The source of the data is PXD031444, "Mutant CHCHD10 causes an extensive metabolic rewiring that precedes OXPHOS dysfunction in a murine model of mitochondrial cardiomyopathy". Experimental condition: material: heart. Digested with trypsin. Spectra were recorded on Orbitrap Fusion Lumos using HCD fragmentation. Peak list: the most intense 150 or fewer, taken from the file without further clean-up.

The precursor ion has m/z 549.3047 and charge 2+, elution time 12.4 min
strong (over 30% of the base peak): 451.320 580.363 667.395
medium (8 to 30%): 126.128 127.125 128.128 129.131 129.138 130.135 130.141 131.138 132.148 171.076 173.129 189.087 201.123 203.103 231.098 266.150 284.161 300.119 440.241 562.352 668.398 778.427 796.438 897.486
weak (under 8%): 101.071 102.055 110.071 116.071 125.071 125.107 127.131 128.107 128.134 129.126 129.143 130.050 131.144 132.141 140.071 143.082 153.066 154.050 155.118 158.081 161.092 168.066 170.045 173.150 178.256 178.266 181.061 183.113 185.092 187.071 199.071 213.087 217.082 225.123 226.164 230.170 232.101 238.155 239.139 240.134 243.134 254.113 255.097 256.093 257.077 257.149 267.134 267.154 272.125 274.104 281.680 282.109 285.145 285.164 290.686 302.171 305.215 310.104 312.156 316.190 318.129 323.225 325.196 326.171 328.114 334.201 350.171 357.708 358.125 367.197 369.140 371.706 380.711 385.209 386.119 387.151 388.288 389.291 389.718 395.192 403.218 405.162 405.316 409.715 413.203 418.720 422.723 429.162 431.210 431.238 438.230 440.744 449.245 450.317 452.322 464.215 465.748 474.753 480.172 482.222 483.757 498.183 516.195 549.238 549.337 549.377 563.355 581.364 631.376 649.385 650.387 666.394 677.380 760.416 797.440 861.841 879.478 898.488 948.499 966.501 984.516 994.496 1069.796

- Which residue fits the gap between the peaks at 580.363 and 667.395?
  Here the gap is 87.032, a match for serine (S) with its residue mass of 87.032.

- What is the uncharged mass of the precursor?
  Taking the proton mass 1.00728 off the m/z and then multiplying by 2 gives 1096.595 Da.

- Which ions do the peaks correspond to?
  102.06	Imm-E
126.13	reporter ion
127.13	reporter ion
127.13	reporter ion
128.13	reporter ion
128.13	reporter ion
129.13	reporter ion
129.13	reporter ion
129.14	reporter ion
129.14	reporter ion
130.14	reporter ion
130.14	reporter ion
131.14	reporter ion
131.14	reporter ion
132.14	reporter ion
132.15	reporter ion
161.09	int ST-CO
171.08	int ST-H2O
173.13	a2
183.11	b2-H2O
189.09	int ST
199.07	int ES-H2O
201.12	b2
203.10	int TE-CO
213.09	int TE-H2O
217.08	int ES
231.10	int TE
232.10	int TE isotope
284.16	b3-H2O
285.16	b3-H2O isotope
300.12	int STE-H2O
302.17	b3
305.22	cleaved tag
318.13	int STE
389.72	y4-H2O++
403.22	a4
405.16	int STES
413.20	b4-H2O
431.21	b4
440.24	y5-H2O++
440.74	y5-H2O++ isotope
449.25	y5++
451.32	y1
452.32	y1 isotope
483.76	y6-H2O++
562.35	y2-H2O
563.36	y2-H2O isotope
580.36	y2
581.36	y2 isotope
649.39	y3-H2O
650.39	y3-H2O isotope
667.40	y3
668.40	y3 isotope
778.43	y4-H2O
796.44	y4
797.44	y4 isotope
879.48	y5-H2O
897.49	y5
898.49	y5 isotope
966.50	y6-H2O
984.52	y6

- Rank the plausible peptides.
  LSTESEK(tmtpro) (prob. 0.99)